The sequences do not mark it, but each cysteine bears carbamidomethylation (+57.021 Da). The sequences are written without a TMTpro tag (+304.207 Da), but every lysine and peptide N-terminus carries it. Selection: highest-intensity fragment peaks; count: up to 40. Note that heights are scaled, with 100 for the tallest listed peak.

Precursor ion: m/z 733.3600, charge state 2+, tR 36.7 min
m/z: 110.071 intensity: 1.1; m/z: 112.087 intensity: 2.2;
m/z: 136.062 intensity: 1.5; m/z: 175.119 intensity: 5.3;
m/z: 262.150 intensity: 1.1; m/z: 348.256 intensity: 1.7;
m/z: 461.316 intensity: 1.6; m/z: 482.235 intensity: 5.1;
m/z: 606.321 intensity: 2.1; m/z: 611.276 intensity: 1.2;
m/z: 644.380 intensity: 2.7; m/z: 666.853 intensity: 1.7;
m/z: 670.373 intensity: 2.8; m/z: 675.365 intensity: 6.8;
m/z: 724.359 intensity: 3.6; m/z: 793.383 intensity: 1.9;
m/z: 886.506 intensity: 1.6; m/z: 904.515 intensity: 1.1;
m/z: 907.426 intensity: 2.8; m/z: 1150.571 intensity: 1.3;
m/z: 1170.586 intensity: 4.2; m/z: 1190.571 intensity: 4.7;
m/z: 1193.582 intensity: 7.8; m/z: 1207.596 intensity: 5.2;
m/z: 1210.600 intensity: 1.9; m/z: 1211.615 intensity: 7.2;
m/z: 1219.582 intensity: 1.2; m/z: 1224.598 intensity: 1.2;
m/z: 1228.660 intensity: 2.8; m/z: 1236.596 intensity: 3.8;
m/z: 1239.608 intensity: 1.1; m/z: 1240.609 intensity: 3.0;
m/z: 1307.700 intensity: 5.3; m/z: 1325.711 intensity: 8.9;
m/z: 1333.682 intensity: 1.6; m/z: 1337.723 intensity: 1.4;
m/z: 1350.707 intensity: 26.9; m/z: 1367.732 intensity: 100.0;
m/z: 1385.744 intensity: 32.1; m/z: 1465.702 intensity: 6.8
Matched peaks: 1465.702: precursor, 175.119: y1, 482.235: y4, 724.359: y6, 907.426: y8-98, 644.380: b3-98, 112.087: Imm-R-17, 793.383: y7-98, 886.506: b5-98, 461.316: b1, 611.276: y5, 262.150: y2
Top candidate: RNS(ph)LEGYSR (probable)
Formula: C52[13C]7H98N17[15N]2O22P | Calculated mass: 1464.7047 Da | Precursor error: +0.5 ppm | Explained intensity: 13% | Bonds covered: 6 of 8 | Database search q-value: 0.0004 | Stretches of unproven order: N2-S3, G6-Y7

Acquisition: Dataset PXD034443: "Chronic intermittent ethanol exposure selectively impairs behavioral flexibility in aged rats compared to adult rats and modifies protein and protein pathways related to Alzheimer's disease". The sample was taken from Rattus norvegicus. The sample: material: hippocampus; time: aged (70 weeks old at start); extract: phosphopeptide enrichment; tmt mix: ethanol gavage and water gavage rats; fraction: 4. Digestion of the proteins employed trypsin. The instrument in this experiment was Q Exactive HF.